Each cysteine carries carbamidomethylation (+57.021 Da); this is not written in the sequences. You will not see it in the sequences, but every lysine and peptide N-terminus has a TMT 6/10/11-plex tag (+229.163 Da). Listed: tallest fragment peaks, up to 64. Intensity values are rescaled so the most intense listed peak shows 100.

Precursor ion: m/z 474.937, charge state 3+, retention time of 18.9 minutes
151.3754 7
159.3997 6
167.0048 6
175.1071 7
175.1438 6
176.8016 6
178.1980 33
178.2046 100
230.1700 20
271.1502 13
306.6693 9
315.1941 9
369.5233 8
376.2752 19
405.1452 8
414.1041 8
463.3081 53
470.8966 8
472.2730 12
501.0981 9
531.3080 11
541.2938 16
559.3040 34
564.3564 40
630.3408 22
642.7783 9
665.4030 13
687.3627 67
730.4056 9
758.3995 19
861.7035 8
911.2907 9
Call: GAGGSAGATTSK (99%)
PTMs: only the fixed ones; Molecular formula: C53[13C]8H105N15[15N]2O21; Matched intensity: 55%; Bonds covered: 8 of 11; Protein: DNA/RNA-binding protein KIN17 (Kin, Q8K339); Residues: 210-221; Organism: Mus musculus; Measured neutral mass: 1421.789 Da
Labelled peaks:
151.3754 7 unassigned
159.3997 6 unassigned
167.0048 6 unassigned
175.1071 7 unassigned
175.1438 6 unassigned
176.8016 6 unassigned
178.1980 33 unassigned
178.2046 100 unassigned
230.1700 20 cleaved tag
271.1502 13 unassigned
306.6693 9 unassigned
315.1941 9 unassigned
369.5233 8 unassigned
376.2752 19 y1
405.1452 8 unassigned
414.1041 8 unassigned
463.3081 53 y2
470.8966 8 unassigned
472.2730 12 b4
501.0981 9 unassigned
531.3080 11 a5
541.2938 16 b5-H2O
559.3040 34 b5
564.3564 40 y3
630.3408 22 b6
642.7783 9 unassigned
665.4030 13 y4
687.3627 67 b7
730.4056 9 a8
758.3995 19 b8
861.7035 8 unassigned
911.2907 9 unassigned

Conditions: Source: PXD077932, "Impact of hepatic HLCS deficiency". The sample originates from Mus musculus. The digest was prepared with trypsin. MS instrument: Orbitrap Fusion Lumos | fragmentation: HCD.